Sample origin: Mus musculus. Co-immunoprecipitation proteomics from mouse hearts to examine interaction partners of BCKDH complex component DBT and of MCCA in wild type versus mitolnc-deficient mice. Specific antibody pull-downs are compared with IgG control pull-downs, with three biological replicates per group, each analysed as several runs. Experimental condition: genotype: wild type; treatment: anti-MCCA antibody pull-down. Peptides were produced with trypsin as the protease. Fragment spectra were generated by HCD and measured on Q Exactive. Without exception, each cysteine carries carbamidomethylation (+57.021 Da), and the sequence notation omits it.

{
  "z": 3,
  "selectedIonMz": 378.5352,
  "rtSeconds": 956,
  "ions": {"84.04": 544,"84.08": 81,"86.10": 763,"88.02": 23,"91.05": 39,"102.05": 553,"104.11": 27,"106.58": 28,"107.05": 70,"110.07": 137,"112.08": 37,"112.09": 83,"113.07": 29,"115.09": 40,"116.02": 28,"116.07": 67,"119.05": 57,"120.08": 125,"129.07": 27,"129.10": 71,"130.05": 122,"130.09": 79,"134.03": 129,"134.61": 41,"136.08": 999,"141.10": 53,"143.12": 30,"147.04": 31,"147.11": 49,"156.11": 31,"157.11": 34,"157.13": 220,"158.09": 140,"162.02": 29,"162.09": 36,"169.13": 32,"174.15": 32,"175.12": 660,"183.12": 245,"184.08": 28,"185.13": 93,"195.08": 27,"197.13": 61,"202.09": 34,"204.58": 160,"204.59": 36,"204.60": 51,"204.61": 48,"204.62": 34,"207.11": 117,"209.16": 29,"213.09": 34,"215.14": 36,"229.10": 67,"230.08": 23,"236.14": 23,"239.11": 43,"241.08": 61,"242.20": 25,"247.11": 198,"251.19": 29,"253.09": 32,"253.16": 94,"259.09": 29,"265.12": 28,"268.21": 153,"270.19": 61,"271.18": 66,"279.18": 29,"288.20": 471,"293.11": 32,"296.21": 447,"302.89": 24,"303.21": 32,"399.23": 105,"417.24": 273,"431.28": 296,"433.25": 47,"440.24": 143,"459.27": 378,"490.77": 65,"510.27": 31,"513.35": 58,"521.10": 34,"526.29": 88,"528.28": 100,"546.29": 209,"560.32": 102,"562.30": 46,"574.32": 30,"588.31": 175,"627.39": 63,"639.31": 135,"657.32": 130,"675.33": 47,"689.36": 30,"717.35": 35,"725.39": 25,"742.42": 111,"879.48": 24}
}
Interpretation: [+26.0157]-RLYEEEIR, strong, 90%
Mods: an acetaldehyde adduct on the N-terminus
Calculated monoisotopic mass: 1132.5877 Da
Share of listed intensity explained: 64%
Bond coverage: 7 of 7
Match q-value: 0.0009
Measured neutral mass: 1132.584 Da
Order taken from the database: none
Annotated peaks: 84.04 imm. E-H2O, 86.10 imm. L/I, 102.05 imm. E, 112.09 imm. R-NH3, 136.08 imm. Y, 157.11 y1-H2O, 158.09 y1-NH3, 175.12 y1, 183.12 b1, 241.08 int. EE-H2O, 259.09 int. EE, 265.12 int. YE-CO, 268.21 a2, 270.19 y2-H2O, 271.18 y2-NH3, 279.18 b2-NH3, 288.20 y2, 293.11 int. YE, 296.21 b2, 399.23 y3-H2O, 417.24 y3, 431.28 a3, 459.27 b3, 528.28 y4-H2O, 546.29 y4, 560.32 a4, 588.31 b4, 657.32 y5-H2O, 675.33 y5, 689.36 a5, 717.35 b5